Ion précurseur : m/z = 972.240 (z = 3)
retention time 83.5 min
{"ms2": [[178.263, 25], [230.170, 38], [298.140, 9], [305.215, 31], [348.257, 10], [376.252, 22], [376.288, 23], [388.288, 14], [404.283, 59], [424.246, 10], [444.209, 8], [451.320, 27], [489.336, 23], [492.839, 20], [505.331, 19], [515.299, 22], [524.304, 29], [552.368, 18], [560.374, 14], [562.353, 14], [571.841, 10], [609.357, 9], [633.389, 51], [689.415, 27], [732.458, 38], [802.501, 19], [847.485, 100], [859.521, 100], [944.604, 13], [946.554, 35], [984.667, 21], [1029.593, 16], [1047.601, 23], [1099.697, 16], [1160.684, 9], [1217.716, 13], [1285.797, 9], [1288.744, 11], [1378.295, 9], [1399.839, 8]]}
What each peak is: {"y1": 451.320, "y2": 552.368, "y3": 984.667, "y3(2+)": 492.839, "y4": 1099.697, "y6": 1285.797, "y7": 1399.839, "b1": 404.283, "b2": 505.331, "b3": 562.353, "b4": 633.389, "b5": 732.458, "b6": 847.485, "b7": 946.554, "b8": 1047.601, "b9": 1160.684, "b10": 1217.716, "b11": 1288.744, "b8-18": 1029.593, "a1": 376.288, "intact tag": 305.215}
Putative peptide: [TMTpro]-VTGAVDVTLGAVQNSVDK[TMTpro]TK[TMTpro], 0.99
Intensity explained: 58% | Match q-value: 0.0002 | Protein match: Perilipin-3 (Plin3, Q9DBG5) | Residues: 151-170 | Taxon: Mus musculus | Observed mass: 2913.698 Da

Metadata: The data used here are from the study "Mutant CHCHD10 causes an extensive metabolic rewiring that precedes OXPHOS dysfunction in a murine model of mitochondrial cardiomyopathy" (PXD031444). Organism: Mus musculus. Proteins were proteolysed with trypsin. How were the spectra acquired? On Orbitrap Fusion Lumos, using HCD.